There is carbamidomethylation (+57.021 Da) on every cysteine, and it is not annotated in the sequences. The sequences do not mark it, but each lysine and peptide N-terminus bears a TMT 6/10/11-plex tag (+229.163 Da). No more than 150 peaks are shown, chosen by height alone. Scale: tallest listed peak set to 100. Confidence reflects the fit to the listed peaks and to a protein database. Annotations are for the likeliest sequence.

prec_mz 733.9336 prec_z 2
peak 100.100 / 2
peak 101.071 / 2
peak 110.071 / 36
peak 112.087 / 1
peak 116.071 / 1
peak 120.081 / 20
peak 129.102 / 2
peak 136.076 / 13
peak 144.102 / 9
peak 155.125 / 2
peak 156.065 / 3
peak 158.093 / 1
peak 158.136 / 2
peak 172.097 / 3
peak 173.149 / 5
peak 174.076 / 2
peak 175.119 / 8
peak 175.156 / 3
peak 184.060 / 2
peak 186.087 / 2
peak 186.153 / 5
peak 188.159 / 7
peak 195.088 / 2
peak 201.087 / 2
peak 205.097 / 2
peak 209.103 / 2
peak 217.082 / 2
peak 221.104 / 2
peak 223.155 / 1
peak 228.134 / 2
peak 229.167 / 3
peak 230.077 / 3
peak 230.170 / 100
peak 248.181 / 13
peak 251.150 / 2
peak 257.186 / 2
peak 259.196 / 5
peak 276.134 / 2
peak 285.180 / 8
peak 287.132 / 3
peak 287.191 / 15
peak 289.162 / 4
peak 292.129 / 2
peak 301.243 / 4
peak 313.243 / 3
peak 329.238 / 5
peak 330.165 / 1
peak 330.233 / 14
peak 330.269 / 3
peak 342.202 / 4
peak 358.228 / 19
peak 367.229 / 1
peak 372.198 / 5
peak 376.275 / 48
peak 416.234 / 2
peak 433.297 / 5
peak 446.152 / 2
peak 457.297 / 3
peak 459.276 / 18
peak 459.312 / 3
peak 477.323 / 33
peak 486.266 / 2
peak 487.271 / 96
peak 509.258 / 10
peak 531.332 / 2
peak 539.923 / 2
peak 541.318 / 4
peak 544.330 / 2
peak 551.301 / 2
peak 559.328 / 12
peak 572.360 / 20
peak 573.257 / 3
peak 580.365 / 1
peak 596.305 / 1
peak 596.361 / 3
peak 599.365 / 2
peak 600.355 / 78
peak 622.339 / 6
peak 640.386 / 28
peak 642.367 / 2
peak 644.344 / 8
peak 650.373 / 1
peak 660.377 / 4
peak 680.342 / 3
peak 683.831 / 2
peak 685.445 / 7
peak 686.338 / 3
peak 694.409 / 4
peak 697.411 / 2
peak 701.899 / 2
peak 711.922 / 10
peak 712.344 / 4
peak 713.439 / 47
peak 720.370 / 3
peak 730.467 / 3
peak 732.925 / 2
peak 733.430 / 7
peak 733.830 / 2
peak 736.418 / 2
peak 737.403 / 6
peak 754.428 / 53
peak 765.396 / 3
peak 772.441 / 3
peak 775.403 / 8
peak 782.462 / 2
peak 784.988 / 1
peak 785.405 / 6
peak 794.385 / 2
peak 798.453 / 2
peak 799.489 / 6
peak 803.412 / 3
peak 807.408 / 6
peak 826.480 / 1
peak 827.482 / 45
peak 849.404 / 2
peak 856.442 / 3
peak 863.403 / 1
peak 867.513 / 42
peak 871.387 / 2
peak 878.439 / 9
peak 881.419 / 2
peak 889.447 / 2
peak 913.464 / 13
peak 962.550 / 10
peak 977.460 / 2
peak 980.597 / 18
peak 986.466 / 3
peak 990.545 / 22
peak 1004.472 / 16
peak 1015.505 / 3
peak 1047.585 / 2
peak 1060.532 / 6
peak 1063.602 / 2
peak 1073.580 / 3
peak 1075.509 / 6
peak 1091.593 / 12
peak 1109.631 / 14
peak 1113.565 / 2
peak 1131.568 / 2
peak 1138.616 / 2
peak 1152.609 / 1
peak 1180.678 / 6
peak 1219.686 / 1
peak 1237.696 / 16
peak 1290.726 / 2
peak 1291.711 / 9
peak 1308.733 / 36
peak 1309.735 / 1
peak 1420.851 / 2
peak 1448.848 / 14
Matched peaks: 376.275 -> y1, 477.323 -> y2, 640.386 -> y3, 754.428 -> y4, 867.513 -> y5, 980.597 -> y6, 1109.631 -> y7, 1180.678 -> y8, 287.191 -> b1, 358.228 -> b2, 487.271 -> b3, 600.355 -> b4, 713.439 -> b5, 827.482 -> b6, 990.545 -> b7, 1091.593 -> b8, 459.312 -> y2-18, 736.418 -> y4-18, 737.403 -> y4-17, 1073.580 -> b8-18, 259.196 -> a1, 330.233 -> a2, 459.276 -> a3, 572.360 -> a4, 685.445 -> a5, 799.489 -> a6, 962.550 -> a7, 1063.602 -> a8, 201.087 -> int. AE, 228.134 -> int. IN, 136.076 -> Y immonium, 230.170 -> tag ion
First choice: GAEIINYTK
How sure: 0.99
Runners-up: n/a
Modified residues: only the fixed ones; Chemical formula: C61[13C]8H113N13[15N]2O19; Source protein: Aerobic glycerol-3-phosphate dehydrogenase (glpD, Q99UH2); Order taken from the database: none

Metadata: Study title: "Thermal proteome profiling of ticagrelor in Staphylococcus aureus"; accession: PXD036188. The sample originates from Staphylococcus aureus. Sample details: tmt mix: ticagrelor doses and temperatures (2D thermal proteome profiling). Cleaved with trypsin. The instrument used was Q Exactive.